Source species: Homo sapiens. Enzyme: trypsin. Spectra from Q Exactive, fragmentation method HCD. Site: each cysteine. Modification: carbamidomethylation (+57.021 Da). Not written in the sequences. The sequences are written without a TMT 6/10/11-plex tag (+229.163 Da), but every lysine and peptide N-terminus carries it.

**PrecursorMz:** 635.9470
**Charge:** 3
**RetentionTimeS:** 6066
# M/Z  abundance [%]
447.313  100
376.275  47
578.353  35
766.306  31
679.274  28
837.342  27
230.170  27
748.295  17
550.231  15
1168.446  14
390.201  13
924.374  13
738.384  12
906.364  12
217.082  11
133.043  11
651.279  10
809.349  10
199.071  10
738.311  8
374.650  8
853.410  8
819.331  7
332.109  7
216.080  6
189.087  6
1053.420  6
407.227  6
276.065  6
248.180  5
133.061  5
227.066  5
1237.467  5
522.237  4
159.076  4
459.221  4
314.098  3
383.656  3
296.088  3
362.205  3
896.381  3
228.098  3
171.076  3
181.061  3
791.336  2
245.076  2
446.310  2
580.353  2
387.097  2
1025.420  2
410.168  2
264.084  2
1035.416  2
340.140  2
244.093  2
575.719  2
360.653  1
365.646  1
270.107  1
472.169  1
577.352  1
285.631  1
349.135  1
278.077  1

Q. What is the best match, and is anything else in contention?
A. CCESASEDCMAK, probability 99%

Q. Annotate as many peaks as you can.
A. y1 (376.28), y2 (447.31), y3 (578.35), y4 (738.38), y5 (853.41), b1 (390.20), b2 (550.23), b3 (679.27), b4 (766.31), b5 (837.34), b6 (924.37), b7 (1053.42), b8 (1168.45), b4-H2O (748.30), b5-H2O (819.33), b6-H2O (906.36), b7-H2O (1035.42), a1 (362.21), a2 (522.24), a3 (651.28), a4 (738.31), a5 (809.35), a6 (896.38), a7 (1025.42), int(SA) (159.08), int(ES-CO) (189.09), int(ES-H2O) (199.07), int(ES) (217.08), int(ED-H2O) (227.07), int(ED) (245.08), int(DC) (276.07), int(SED-H2O) (314.10), int(SED) (332.11), C(cam) immonium (133.04), whole tag (230.17)

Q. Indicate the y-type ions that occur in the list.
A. y1, y2, y3, y4 and y5.

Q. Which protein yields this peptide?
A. Vitamin D-binding protein (GC, P02774), residues 265 to 276.

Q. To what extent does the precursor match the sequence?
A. The expected m/z is 635.9454, making the error +2.6 ppm.